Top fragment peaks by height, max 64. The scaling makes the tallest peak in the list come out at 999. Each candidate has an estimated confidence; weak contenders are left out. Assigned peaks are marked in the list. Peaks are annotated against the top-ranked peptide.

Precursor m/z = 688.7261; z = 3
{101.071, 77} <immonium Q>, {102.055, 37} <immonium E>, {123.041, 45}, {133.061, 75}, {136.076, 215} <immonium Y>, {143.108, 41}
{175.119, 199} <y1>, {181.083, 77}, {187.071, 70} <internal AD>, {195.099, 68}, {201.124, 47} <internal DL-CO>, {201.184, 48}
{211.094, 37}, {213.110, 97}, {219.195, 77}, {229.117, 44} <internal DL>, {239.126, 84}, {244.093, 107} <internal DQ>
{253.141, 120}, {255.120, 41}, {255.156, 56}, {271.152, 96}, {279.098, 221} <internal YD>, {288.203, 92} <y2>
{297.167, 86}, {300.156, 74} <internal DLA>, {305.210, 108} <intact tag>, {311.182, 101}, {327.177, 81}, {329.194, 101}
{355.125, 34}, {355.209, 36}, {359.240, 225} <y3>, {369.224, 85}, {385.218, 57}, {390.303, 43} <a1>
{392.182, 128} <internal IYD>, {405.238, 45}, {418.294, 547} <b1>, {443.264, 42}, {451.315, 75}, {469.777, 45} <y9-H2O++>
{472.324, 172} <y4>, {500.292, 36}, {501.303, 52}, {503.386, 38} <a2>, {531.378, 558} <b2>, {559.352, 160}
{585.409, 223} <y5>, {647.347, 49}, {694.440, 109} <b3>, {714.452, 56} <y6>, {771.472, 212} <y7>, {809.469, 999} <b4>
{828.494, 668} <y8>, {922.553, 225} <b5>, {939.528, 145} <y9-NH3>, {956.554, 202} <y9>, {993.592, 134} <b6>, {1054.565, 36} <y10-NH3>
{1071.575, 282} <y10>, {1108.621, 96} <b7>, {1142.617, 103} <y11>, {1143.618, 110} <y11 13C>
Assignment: (itraq8)-LIYDLADQGGELLALR
Est. probability: 0.99
PTMs: an iTRAQ 8-plex tag on the N-terminus
Molecular formula: C86[13C]7H154N23[15N]O28
Monoisotopic mass: 2063.1570 Da
Precursor error: -0.2 ppm
Explained intensity: 77%
Bonds covered: 15 of 15
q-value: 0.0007
Species: Phaeodactylum tricornutum
Measured neutral mass: 2063.156 Da
Stretches of unproven order: none

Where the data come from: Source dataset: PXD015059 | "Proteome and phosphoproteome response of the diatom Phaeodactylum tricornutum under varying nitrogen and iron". The sample comes from Phaeodactylum tricornutum. The protease used was trypsin. The mass spectrometer used for acquisition was LTQ Orbitrap Velos.